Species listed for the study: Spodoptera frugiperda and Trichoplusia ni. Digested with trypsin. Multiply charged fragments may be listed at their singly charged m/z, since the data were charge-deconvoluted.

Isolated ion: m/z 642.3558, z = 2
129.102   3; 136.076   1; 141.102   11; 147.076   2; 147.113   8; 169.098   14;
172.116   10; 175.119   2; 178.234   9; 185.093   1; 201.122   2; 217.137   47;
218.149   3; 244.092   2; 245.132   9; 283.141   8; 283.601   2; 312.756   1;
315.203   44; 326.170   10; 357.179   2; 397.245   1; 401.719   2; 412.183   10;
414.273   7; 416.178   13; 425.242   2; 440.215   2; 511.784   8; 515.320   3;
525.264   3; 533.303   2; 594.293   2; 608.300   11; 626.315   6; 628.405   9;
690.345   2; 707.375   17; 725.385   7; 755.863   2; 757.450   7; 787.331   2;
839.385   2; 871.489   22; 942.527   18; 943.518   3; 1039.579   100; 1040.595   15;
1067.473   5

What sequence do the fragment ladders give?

The neutral mass calculated from the precursor m/z 642.3558 and charge 2+ is 1282.697 Da.

y series, read from the C-terminus, starting from water plus a proton (19.018):
y1 147.113: +128.095 = K
y2 218.149: +71.036 = A
y3 315.203: +97.054 = P
y4 414.273: +99.070 = V
y5 515.320: +101.047 = T
y6 628.405: +113.085 = L/I
y7 757.450: +129.045 = E
y8 871.489: +114.039 = N
y9 942.527: +71.038 = A
y10 1039.579: +97.052 = P
Beyond the last y ion, up to the whole peptide (MH+): 244.13 = a gap that could be F + P, or L/I + M

So far the sequence reads <244.13>PANELTVPAK, with masses in place of the unread parts. L = Leu or Ile.

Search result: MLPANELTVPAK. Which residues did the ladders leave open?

The gap of 244.13 is ML, calculated 244.125.
Its calculated mass is 1282.696 Da, and the precursor gives 1282.697.

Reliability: 99%
Peak identities: y10 (1039.579), a2 (217.137), y3 (315.203), y8 (871.489), y9 (942.527), internal PA (169.098), internal PA-28 (141.102), internal PANE (412.183), b2 (245.132), y6 (628.405), internal PAN (283.141), y1 (147.113), y10-17(2+) (511.784), y4 (414.273), y7 (757.450), internal PANELT (626.315), y5 (515.320), internal PANEL (525.264), y1-18 (129.102), y2 (218.149), internal NEL (357.179), internal NE (244.092), y2-17 (201.122), y4-17 (397.245)